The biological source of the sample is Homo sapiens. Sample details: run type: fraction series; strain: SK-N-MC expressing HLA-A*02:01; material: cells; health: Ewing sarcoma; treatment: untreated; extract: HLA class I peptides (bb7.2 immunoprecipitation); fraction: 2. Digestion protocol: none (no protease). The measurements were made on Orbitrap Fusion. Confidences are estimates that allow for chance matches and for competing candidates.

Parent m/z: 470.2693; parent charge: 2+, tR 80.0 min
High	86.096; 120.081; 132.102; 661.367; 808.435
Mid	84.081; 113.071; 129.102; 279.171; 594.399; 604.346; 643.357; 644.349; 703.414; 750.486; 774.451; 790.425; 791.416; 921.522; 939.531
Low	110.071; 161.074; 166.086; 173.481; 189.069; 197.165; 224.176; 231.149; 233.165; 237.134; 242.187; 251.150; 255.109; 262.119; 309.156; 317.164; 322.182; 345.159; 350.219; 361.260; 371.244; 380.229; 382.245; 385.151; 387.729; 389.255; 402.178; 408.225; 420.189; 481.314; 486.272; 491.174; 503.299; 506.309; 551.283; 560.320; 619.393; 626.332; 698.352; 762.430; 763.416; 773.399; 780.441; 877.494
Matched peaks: {"y1 +L": 132.102, "y2 +F": 279.171, "y5 +NGT": 551.283, "y6 +F": 698.352, "b2 +KL": 242.187, "b3 +F": 389.255, "b4 +N": 503.299, "b5 +G": 560.320, "b6 +T": 661.367, "b7 +F": 808.435, "b2-H2O": 224.176, "b3-H2O": 371.244, "b4-NH3": 486.272, "b6-H2O": 643.357, "b6-H2O(2+)": 322.182, "b7-H2O": 790.425, "b7-NH3": 791.416, "a3": 361.260, "a7": 780.441, "precursor": 939.531, "FN internal": 262.119, "FNGT internal": 420.189, "K-NH3 immonium": 84.081, "L/I immonium": 86.096, "F immonium": 120.081}
Rank 1: KLFNGTFL, 99%
Precursor error: +1.6 ppm
Matched intensity: 69%
Cleavages seen: 6 of 7
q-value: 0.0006
Source protein: Vacuolar fusion protein CCZ1 homolog (CCZ1, P86791)
Location: 146-153
Protein's organism: Homo sapiens
Observed mass: 938.524 Da